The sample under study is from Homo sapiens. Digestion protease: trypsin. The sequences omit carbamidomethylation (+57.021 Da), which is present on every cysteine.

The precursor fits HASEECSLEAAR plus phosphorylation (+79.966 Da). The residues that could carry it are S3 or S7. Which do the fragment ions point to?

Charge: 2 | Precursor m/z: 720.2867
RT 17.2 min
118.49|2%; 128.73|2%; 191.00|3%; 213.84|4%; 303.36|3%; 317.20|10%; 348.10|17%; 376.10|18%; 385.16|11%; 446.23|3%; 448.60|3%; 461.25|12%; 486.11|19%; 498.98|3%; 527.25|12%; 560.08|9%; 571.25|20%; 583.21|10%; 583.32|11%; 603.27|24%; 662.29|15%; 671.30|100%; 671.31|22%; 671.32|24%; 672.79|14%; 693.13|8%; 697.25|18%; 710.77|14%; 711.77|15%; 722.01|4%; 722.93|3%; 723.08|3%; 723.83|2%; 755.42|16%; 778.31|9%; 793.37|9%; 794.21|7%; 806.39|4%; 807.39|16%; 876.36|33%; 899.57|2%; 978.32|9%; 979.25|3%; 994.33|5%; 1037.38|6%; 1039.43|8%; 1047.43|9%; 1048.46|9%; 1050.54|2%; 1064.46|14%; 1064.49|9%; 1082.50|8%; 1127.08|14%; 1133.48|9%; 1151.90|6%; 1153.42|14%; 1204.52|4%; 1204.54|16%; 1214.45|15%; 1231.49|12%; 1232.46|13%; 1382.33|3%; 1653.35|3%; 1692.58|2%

Compatible with b3 at 376.10, b6 at 794.21 and y9 at 1064.46: S3. Not compatible: S7. Site: S3. Peptide: HAS(+79.97)EECSLEAAR.

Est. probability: 0.99
Peak assignments:
- y3, 317.20
- a3, 348.10
- b3, 376.10
- y4, 446.23
- parent-98^2, 671.30
- parent-17^2, 711.77
- b6, 794.21
- y7, 806.39
- b8, 994.33
- y9-17, 1047.43
- y9, 1064.46
- y10-98, 1133.48
- y11-98, 1204.52
- y10-17, 1214.45
- y10, 1231.49